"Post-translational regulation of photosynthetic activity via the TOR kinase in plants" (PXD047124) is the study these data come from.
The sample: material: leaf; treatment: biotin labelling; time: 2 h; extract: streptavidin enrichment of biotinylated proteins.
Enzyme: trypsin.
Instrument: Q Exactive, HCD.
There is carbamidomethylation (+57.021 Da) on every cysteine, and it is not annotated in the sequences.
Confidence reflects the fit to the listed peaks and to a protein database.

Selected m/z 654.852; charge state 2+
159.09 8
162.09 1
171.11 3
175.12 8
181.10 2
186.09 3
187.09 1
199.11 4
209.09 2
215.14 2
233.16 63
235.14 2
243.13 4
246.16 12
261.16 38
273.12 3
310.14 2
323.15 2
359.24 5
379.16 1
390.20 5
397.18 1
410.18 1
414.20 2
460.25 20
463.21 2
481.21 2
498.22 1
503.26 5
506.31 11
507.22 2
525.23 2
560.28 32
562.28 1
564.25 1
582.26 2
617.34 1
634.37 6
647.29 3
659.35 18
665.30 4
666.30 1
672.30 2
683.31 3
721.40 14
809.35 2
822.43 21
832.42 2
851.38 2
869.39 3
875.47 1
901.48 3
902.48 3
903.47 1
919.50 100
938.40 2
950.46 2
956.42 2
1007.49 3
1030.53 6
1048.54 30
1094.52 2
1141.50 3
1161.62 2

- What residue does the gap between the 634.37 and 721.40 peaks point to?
  With a residue mass of 87.03, serine (S) matches the gap of 87.03.

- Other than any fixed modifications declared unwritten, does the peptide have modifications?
  No, none.

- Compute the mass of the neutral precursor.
  A neutral mass of 1307.689 Da follows from (m/z − 1.00728) × 2.

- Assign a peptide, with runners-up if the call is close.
  FLEPTSQFLAR (prob. 0.99)

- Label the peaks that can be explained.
  171.11: int(PT-CO); 175.12: y1; 181.10: int(PT-H2O); 199.11: int(PT); 215.14: int(LE-CO); 233.16: a2; 243.13: int(LE); 246.16: y2; 261.16: b2; 359.24: y3; 390.20: b3; 414.20: int(PTSQ); 460.25: y8^2; 506.31: y4; 617.34: y5-NH3; 634.37: y5; 721.40: y6; 901.48: y8-H2O; 902.48: y8-H2O 13C; 919.50: y8; 950.46: b8; 1030.53: y9-H2O; 1048.54: y9; 1161.62: y10

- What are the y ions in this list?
  y1, y2, y3, y4, y5, y6, y8, y9 and y10.

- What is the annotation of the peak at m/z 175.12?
  m/z 175.12: y1, the last residue (R), charge 1+.